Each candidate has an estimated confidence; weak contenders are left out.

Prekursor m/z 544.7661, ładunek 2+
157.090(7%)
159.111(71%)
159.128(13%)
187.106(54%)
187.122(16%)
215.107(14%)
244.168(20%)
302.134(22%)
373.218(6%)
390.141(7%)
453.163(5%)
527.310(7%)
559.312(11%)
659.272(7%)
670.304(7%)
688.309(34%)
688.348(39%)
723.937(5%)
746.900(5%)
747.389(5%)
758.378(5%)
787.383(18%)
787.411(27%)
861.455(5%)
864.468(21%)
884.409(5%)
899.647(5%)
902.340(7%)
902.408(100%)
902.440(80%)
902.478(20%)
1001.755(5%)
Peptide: SVDVEWEPK (confidence 90%)
Mods: none | Molecular formula: C49H73N11O17 | Monoisotopic mass: 1087.5186 Da | Share of listed intensity explained: 52% | Bonds covered: 5 of 8 | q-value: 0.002 | Order not fixed by the main ion series: S1-V2, E5-W6, P8-K9
Labelled peaks:
a2	159.111
b2	187.106
internal-VD	215.107
y2	244.168
b3	302.134
y3	373.218
y5	688.348
y6	787.411
y7-H2O	884.409
y7	902.440

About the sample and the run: Source organism: Opisthorchis viverrini. Sample details: material: 120k extracellular vesicles from adult worm excretory/secretory products; medium: RPMI 1640 with 1% glucose; fraction: gel slice 2. Proteins were digested with trypsin. Mass spectrometer used: TripleTOF 6600.